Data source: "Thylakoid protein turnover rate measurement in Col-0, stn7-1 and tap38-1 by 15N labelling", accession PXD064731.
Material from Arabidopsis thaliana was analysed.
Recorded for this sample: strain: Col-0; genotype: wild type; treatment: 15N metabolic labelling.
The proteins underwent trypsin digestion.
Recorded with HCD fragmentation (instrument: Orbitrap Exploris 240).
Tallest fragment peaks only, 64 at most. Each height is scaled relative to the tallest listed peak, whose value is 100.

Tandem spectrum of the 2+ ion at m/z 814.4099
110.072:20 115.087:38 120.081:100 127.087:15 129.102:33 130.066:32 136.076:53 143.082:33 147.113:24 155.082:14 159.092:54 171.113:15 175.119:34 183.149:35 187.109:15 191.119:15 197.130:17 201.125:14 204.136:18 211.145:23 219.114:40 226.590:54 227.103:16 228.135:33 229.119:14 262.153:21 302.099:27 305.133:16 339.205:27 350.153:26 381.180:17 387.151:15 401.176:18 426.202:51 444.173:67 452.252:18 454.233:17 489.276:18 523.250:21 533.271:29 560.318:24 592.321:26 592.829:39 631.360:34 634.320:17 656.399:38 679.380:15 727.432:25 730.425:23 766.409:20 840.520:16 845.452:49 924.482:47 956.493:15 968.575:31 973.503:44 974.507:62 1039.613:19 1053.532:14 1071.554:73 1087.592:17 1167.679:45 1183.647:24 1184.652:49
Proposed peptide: [Carbamyl]-VEDGIFGTSGGIGFTK
ID confidence: 65%
Fragment assignments: F immonium at 120.081, y11 at 1071.554, b4 at 444.173, y12 at 1184.652, y10 at 924.482, y12++ at 592.829, a1 at 115.087, y1-H2O at 129.102, b1 at 143.082, int(GGI) at 228.135, int(EDG) at 302.099, y1 at 147.113, y8 at 766.409, y4 at 452.252, y10-NH3++ at 454.233, b3 at 387.151, y7 at 679.380, y11-H2O at 1053.532